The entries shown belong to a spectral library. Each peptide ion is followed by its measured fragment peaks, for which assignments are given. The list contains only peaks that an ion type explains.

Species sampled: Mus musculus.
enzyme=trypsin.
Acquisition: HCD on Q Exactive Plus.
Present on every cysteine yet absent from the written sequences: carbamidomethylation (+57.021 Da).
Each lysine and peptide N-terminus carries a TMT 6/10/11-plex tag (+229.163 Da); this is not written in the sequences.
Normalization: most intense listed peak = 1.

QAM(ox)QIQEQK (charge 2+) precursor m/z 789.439
<pre>
230.170/0.77 intact tag
330.233/0.18 a1
358.228/0.29 b1
376.275/0.18 y1
401.270/0.05 a2
429.266/0.13 b2
504.334/0.10 y2
512.303/0.06 b3-CH4SO
576.297/0.04 b3
633.374/0.08 y3
640.360/0.10 b4-CH4SO
753.440/0.07 b5-CH4SO
757.438/1.00 prec-CH4SO++
761.437/0.08 y4
817.443/0.02 b5
874.515/0.06 y5
881.501/0.02 b6-CH4SO
1002.570/0.02 y6
1010.539/0.02 b7-CH4SO
1156.650/0.09 y8-CH4SO
</pre>
Posterior probability: 0.99